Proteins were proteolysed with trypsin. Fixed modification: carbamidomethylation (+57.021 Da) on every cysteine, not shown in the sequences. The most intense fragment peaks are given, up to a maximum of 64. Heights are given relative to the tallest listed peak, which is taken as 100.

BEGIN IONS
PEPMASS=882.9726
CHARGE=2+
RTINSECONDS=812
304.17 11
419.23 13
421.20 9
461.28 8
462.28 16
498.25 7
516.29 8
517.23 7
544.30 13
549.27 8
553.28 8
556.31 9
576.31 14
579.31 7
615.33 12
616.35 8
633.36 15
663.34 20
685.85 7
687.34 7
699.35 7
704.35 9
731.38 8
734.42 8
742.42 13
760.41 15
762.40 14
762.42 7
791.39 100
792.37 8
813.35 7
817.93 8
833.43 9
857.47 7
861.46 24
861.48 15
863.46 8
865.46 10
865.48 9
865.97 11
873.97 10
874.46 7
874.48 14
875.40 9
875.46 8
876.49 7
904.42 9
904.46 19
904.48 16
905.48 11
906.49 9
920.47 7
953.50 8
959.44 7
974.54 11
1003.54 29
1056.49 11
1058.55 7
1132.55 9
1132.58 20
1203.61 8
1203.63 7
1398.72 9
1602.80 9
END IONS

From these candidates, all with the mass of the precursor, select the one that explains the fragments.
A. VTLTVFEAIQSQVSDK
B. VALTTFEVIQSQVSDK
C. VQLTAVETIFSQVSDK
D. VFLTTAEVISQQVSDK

The peptide is VFLTTAEVISQQVSDK (D). For the b and y ions, the match counts are 7 for A, 11 for B, 3 for C and 13 for D.

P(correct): 99%
Fragment assignments:
461.28: b4
544.30: b5-H2O
576.31: y5
633.36: b6
687.34: y6-NH3
704.35: y6
762.40: b7
791.39: y7
833.43: y15 2+
861.48: b8
873.97: precursor-H2O 2+
874.46: precursor-NH3 2+
904.48: y8
974.54: b9
1003.54: y9
1132.58: y10
1203.63: y11